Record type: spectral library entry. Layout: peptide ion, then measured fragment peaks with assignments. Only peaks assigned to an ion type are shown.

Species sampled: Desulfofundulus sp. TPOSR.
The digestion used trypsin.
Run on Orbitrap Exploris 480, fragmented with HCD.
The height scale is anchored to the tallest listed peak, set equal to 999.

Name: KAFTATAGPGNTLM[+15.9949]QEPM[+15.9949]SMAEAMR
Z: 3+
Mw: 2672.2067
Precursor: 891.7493
moz: [175.120, 377.199, 405.146, 519.294, 520.223, 550.282, 559.287, 577.278, 620.338, 691.381, 748.399, 795.352, 975.445, 1016.511, 1039.440, 1099.568, 1104.487, 1117.568, 1168.482, 1169.492, 1230.660, 1232.542, 1296.552, 1443.583]
i: [166, 162, 120, 129, 529, 381, 522, 179, 101, 194, 218, 231, 579, 120, 999, 108, 108, 213, 100, 118, 246, 137, 135, 164]
assignment: ["y1", "y3", "internal-M[+15.9949]QE", "b5", "y9²⁺", "b12-H2O²⁺", "b12²⁺", "y5", "b6", "b7", "b8", "y7", "y9-CH4SO", "b11", "y9", "b12-H2O", "y21-H2O²⁺", "b12", "y10", "y10 M+1", "b13", "y11-CH4SO", "y11", "y12"]
Estimated probability: 95%